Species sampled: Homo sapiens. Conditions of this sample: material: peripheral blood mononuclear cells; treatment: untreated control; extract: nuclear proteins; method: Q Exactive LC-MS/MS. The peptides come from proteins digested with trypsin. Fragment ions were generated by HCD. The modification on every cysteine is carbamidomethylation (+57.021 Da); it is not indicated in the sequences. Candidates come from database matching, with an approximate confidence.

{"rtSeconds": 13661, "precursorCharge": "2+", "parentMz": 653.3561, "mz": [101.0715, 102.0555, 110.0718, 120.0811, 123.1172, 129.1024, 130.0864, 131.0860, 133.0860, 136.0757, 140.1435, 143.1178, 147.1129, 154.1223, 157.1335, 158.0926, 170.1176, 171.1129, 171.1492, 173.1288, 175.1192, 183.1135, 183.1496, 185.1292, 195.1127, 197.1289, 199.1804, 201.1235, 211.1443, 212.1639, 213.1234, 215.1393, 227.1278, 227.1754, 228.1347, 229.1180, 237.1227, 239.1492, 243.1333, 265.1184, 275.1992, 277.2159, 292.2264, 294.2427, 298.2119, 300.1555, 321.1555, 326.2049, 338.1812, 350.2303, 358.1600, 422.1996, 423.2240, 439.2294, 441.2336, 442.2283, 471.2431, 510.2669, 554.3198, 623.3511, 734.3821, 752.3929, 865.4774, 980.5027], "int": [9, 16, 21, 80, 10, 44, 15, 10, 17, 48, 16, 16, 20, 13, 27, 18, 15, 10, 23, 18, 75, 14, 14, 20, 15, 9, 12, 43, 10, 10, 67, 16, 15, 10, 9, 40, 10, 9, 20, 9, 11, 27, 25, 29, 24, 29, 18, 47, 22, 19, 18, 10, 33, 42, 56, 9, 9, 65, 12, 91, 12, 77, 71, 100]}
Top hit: (+42.01)-LGLDIEIATYR
Confidence: confident
Elemental formula: C59H96N14O19
Precursor mass error: +0.0 ppm
Precursor neutral mass: 1304.698 Da
Residues whose order the peaks leave open: L1-G2
Peak identities:
* 175.1192 = y(1)
* 338.1812 = y(2)
* 439.2294 = y(3)
* 510.2669 = y(4)
* 623.3511 = y(5)
* 752.3929 = y(6)
* 865.4774 = y(7)
* 980.5027 = y(8)
* 213.1234 = b(2)
* 326.2049 = b(3)
* 441.2336 = b(4)
* 554.3198 = b(5)
* 158.0926 = y(1)-NH3
* 321.1555 = y(2)-NH3
* 422.1996 = y(3)-NH3
* 734.3821 = y(6)-H2O
* 195.1127 = b(2)-H2O
* 423.2240 = b(4)-H2O
* 185.1292 = a(2)
* 298.2119 = a(3)
* 143.1178 = int GL-CO
* 171.1129 = int GL
* 201.1235 = int LD-CO
* 215.1393 = int IE-CO
* 229.1180 = int LD
* 237.1227 = int TY-CO
* 243.1333 = int IE
* 265.1184 = int TY
* 358.1600 = int DIE
* 471.2431 = int LDIE
* 102.0555 = Imm-E
* 136.0757 = Imm-Y